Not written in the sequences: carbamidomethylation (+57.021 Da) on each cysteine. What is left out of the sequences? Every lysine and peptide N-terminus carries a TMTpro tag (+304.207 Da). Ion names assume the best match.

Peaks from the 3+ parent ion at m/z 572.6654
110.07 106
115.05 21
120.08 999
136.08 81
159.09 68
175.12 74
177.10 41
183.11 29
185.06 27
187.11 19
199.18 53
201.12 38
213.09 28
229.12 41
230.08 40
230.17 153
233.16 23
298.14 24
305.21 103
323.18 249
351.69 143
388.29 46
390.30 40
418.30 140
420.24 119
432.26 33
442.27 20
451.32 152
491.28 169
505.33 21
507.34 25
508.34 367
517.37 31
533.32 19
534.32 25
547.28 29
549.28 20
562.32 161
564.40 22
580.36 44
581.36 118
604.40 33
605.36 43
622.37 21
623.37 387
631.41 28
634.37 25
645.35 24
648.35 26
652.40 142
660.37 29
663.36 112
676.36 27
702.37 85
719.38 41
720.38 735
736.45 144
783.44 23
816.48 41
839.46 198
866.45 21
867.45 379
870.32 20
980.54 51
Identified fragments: F immonium (120.08), internal-LD-CO (201.12), internal-LD (229.12), tag ion (305.21), b1 (420.24), y1 (451.32), b2 (491.28), y2 (508.34), a3 (534.32), b3 (562.32), y3-H2O (605.36), y3 (623.37), b4-H2O (645.35), b4 (663.36), b5-H2O (702.37), b5 (720.38), y4 (736.45), a6 (839.46), b6 (867.45), b7 (980.54)
Likeliest peptide: DAATGFLLDGK (very high, 99%)
Precursor mass error: -0.4 ppm
Matched intensity: 66%
Bonds covered: 10 of 10
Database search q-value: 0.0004
Measured neutral mass: 1714.974 Da
Residues whose order the peaks leave open: none
Probably mixed in: LVSPDLQLDASVR, charge 3, m/z 573.00; its peaks: y1 (175.12), y4 (432.26), b2 (517.37), y5 (547.28), b3 (604.40), y6 (660.37), b5 (816.48)

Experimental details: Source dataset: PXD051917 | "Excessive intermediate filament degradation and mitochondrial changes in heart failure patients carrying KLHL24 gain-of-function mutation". Origin (species): Homo sapiens. The digest was prepared with trypsin. Fragmentation: HCD; instrument: Orbitrap Exploris 480.